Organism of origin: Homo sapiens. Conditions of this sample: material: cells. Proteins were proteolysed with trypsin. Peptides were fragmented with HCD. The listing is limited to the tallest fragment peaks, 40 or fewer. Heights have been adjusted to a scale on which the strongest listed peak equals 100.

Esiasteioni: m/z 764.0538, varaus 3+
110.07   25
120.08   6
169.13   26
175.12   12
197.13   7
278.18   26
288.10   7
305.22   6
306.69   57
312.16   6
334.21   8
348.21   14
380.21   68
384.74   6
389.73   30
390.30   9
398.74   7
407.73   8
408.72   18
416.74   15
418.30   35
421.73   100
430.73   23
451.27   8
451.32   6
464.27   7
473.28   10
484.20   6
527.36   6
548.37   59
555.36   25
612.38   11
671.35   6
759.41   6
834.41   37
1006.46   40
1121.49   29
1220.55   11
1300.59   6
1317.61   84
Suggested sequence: (+304.21)-IHGM(+15.99)TIPVDGDYFTFTR (0.99)
Modified residues: a TMTpro tag on the N-terminus and oxidation on M4 | Chemical formula: C98[13C]7H157N23[15N]2O30S | Error: -1.3 ppm | Share of listed intensity explained: 77% | Bonds covered: 12 of 16 | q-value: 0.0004 | Protein: Retinal dehydrogenase 2 (ALDH1A2, O94788) | Location: 157-173 | Taxon: Homo sapiens
Peak annotations:
110.07,immonium H
120.08,immonium F
169.13,int(PV-CO)
175.12,y1
197.13,int(PV)
278.18,b2++
305.22,tag ion
306.69,b3++
312.16,int(PVD)
380.21,b4++
390.30,a1
418.30,b1
421.73,b5-H2O++
430.73,b5++
484.20,int(PVDGD)
527.36,a2
555.36,b2
612.38,b3
671.35,y5
759.41,b4
834.41,y6
1006.46,y8
1121.49,y9
1220.55,y10
1300.59,y11-NH3
1317.61,y11